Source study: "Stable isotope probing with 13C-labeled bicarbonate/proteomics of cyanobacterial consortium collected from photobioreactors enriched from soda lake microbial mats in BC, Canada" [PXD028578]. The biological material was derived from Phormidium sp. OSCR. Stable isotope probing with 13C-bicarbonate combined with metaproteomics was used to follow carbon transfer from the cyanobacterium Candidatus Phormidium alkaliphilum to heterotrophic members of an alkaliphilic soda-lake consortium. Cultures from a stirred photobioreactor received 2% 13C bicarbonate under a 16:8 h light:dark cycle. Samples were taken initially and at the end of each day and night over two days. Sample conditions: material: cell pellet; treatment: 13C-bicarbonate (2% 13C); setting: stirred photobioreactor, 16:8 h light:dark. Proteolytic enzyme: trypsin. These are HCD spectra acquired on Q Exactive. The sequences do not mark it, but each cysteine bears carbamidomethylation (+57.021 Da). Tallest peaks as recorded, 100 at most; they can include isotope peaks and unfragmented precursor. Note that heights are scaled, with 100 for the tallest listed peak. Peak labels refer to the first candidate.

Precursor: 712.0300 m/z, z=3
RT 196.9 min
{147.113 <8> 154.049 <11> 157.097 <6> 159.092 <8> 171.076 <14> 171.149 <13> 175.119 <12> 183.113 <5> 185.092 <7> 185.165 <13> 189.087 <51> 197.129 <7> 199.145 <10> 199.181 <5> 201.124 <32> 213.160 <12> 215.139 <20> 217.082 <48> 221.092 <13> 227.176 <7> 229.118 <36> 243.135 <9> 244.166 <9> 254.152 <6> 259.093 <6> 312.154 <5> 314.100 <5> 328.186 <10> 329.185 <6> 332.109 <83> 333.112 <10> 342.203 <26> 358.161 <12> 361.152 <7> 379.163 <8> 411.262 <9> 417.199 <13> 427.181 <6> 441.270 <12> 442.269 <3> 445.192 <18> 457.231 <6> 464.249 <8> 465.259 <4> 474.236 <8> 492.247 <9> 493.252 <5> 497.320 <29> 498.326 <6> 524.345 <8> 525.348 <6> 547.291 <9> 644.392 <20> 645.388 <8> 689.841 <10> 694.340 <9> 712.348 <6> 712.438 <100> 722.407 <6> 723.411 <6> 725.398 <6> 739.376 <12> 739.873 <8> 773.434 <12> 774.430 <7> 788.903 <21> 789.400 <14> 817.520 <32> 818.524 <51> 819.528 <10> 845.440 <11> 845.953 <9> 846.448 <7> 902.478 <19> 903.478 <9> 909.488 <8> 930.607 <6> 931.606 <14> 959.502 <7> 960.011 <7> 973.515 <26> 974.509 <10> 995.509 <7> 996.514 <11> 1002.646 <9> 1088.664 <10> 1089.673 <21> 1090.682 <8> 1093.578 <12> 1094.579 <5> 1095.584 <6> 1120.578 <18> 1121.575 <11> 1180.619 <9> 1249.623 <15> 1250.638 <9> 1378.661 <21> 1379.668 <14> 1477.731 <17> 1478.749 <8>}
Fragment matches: nothing assigned
Proposed sequence: unknown
Neutral mass: 2133.068 Da